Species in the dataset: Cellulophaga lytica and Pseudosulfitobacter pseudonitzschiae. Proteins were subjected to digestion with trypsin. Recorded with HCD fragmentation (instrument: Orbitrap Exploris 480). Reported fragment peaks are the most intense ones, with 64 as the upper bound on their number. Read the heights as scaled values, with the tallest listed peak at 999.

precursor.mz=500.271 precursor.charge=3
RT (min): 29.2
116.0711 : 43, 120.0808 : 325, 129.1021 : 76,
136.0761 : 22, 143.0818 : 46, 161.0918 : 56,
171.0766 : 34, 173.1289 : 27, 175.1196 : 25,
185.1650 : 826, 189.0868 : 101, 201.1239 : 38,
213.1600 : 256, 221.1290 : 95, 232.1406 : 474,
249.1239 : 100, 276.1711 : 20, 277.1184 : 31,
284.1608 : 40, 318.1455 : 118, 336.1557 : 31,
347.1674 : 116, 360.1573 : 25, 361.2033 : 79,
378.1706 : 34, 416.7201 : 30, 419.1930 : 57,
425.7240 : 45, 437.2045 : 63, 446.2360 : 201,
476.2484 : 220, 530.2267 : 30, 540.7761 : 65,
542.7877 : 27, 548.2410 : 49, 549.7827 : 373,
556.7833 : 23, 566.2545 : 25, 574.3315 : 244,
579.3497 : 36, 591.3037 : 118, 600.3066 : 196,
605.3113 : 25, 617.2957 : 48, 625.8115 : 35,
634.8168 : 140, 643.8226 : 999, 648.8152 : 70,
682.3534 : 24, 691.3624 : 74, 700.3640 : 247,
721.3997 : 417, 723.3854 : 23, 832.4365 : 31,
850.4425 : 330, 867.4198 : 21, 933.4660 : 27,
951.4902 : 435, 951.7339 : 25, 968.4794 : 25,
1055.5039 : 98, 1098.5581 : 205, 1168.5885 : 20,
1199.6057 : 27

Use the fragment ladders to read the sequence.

A neutral mass of 1497.791 Da follows from the precursor at m/z 500.271 with charge 3+.

Series: y; read from: C-terminus; start: water plus a proton (19.018):
y1 175.1196: +156.1018 = R
y2 232.1406: +57.0210 = G
y3 347.1674: +115.0268 = D
y4 446.2360: +99.0686 = V
y5 574.3315: +128.0955 = K
y6 721.3997: +147.0682 = F
y7 850.4425: +129.0428 = E
y8 951.4902: +101.0477 = T
y9 1098.5581: +147.0679 = F
y10 1199.6057: +101.0476 = T
Intact peptide (MH+) less the final y ion: 299.19 = unidentified residues

Combined: <gap 299.19>TFTEFKVDGR. These steps give only the mass of each gap.

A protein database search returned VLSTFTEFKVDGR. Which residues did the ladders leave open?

The gap of 299.19 is VLS, calculated 299.185.
Its calculated mass is 1497.783 Da, and the precursor gives 1497.791.

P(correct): 99%
Interpreted peaks: immonium F 120.0808 | internal ST-CO 161.0918 | internal ST-H2O 171.0766 | internal LS-CO 173.1289 | y1+ 175.1196 | a2+ 185.1650 | internal ST 189.0868 | internal LS 201.1239 | b2+ 213.1600 | internal TF-CO 221.1290 | y2+ 232.1406 | internal TF 249.1239 | internal FK 276.1711 | internal EF 277.1184 | internal STF-H2O 318.1455 | internal STF 336.1557 | y3+ 347.1674 | y6++ 361.2033 | y7-H2O++ 416.7201 | y7++ 425.7240 | internal STFT 437.2045 | y4+ 446.2360 | y8++ 476.2484 | y9-H2O++ 540.7761 | y9++ 549.7827 | y5+ 574.3315 | y10-H2O++ 591.3037 | y10++ 600.3066 | y11-H2O++ 634.8168 | y11++ 643.8226 | y12-H2O++ 691.3624 | y12++ 700.3640 | y6+ 721.3997 | y7-H2O+ 832.4365 | y7+ 850.4425 | y8+ 951.4902 | y9+ 1098.5581 | y10+ 1199.6057